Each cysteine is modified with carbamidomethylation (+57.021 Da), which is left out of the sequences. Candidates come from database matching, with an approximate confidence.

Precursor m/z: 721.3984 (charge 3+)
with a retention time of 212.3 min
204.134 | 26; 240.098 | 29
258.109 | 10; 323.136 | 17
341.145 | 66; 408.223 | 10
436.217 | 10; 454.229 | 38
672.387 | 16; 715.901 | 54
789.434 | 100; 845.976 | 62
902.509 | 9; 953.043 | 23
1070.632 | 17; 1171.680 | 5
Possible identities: {"EQTLLFSATTGGAALRDIIGK": "good"}
Mods: none
Elemental formula: C95H160N26O31
Calculated monoisotopic mass: 2161.1743 Da
Species: Pseudomonas putida
Residues whose order the peaks leave open: E1-Q2, T3-L4, A8-T9, G11-I19, G20-K21
Fragment annotation:
mz,ion
204.134,y2 +GK
1070.632,y11
1171.680,y12 +T
672.387,y14^2+ +AT
715.901,y15^2+ +S
789.434,y16^2+ +F
845.976,y17^2+ +L
953.043,y19^2+ +TL
258.109,b2 +EQ
240.098,b2-18
341.145,b3-18
454.229,b4-18

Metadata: Source species: Pseudomonas putida KT2440. Conditions of this sample: strain: PaW85 (KT2440 isogenic); material: whole cells; genotype: rluA deletion; medium: M9 glucose + casamino acids; time: mid-log phase. Peptides were generated by digestion with trypsin. These spectra were measured on LTQ Orbitrap XL.